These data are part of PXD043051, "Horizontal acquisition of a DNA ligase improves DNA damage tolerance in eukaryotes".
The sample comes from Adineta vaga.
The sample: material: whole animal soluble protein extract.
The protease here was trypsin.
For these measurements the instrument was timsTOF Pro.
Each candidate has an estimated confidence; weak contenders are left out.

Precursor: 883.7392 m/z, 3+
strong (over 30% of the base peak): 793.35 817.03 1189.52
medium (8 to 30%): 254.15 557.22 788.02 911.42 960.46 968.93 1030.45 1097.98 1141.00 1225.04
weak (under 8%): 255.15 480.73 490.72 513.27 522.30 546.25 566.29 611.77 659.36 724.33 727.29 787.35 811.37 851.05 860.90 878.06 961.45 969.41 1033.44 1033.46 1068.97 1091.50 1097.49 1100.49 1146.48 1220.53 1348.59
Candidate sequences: {"VTAPSGAEDTC[+57.0215]IVQEMGDEHYAIR": 0.99}
Molecular formula: C110H173N31O41S2 | Bond coverage: 16 of 23 | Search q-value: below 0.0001 | Order not shown by the fragments: V1-T2, C11-I12, G17-E19, Y21-R24
Fragment ions: b3-H2O = 254.15; y8^2 = 480.73; b6 = 513.27; y4 = 522.30; y9^2 = 546.25; internal PSGAED = 557.22; b7-H2O = 566.29; y5 = 659.36; y12^2 = 724.33; y21^3 = 793.35; y22^3 = 817.03; y14^2 = 860.90; precursor-NH3^3 = 878.06; y15^2 = 911.42; y8 = 960.46; y16^2 = 968.93; y17^2 = 1033.46; y18^2 = 1068.97; y9 = 1091.50; y19^2 = 1097.49; y20^2 = 1141.00; y21^2 = 1189.52; y10 = 1220.53; y22^2 = 1225.04; y11 = 1348.59